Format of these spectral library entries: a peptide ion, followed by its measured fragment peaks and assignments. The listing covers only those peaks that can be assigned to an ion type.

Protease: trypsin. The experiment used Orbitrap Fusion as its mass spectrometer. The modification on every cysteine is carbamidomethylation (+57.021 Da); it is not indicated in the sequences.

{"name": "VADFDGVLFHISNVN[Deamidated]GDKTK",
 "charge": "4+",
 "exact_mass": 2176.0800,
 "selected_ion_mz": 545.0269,
 "data": {"120.081": [91, "Imm-F"],"129.102": [56, "y1-H2O"],"143.118": [100, "a2"],"147.112": [19, "y1"],"171.112": [65, "b2"],"248.159": [26, "y2"],"272.124": [46, "int(DGV)"],"376.257": [27, "y3"],"398.218": [37, "int(LFH)"],"548.304": [63, "y5"],"607.313": [54, "y11(2+)"],"663.332": [35, "y6"],"680.846": [21, "y12(2+)"],"681.347": [34, "y12(2+) iso1"],"737.390": [42, "y13(2+)"],"815.432": [59, "y15(2+)"],"872.944": [93, "y16(2+)"],"963.475": [66, "y9"],"1076.557": [38, "y10"],"1213.608": [34, "y11"],"1360.687": [22, "y12"]}}
Assignment confidence: confident

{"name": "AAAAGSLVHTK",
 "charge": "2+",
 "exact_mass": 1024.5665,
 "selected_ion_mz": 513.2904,
 "data": {"129.102": [30, "y1-H2O"],"130.086": [23, "y1-NH3"],"143.081": [100, "b2"],"147.113": [14, "y1"],"214.119": [57, "b3"],"216.097": [7, "int(AGS)"],"230.150": [7, "y2-H2O"],"239.113": [25, "int(HT)"],"248.160": [11, "y2"],"367.209": [32, "y3-H2O"],"385.219": [54, "y3"],"466.276": [10, "y4-H2O"],"484.289": [19, "y4"],"684.405": [12, "y6"],"723.415": [8, "y7-H2O"],"741.424": [63, "y7"],"812.461": [29, "y8"],"883.498": [26, "y9"]}}
Assignment confidence: confident